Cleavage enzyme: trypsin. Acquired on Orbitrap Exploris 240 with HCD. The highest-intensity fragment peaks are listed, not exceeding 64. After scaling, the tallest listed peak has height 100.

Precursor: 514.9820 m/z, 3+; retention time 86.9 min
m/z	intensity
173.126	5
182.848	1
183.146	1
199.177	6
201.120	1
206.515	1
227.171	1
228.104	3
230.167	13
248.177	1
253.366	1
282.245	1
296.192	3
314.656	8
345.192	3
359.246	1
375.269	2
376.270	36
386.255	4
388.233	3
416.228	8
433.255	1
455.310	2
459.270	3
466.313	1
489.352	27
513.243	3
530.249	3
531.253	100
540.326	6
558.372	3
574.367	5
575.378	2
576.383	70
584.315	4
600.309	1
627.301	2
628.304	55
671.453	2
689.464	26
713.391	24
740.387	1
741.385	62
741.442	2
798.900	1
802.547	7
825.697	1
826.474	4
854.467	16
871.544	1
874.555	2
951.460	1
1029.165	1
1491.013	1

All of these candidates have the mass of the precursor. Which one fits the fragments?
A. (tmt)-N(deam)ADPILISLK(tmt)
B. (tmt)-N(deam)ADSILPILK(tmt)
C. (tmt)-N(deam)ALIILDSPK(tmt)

A

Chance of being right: 0.99
Peak labels: 173.126 [int(IS-CO)], 199.177 [int(IL-CO)], 201.120 [int(IS)], 227.171 [int(IL)], 230.167 [cleaved tag], 345.192 [b1], 359.246 [y1-NH3], 376.270 [y1], 388.233 [a2], 416.228 [b2], 489.352 [y2], 513.243 [b3-H2O], 531.253 [b3], 558.372 [y3-H2O], 576.383 [y3], 600.309 [a4], 628.304 [b4], 671.453 [y4-H2O], 689.464 [y4], 713.391 [a5], 741.385 [b5], 802.547 [y5], 826.474 [a6], 854.467 [b6]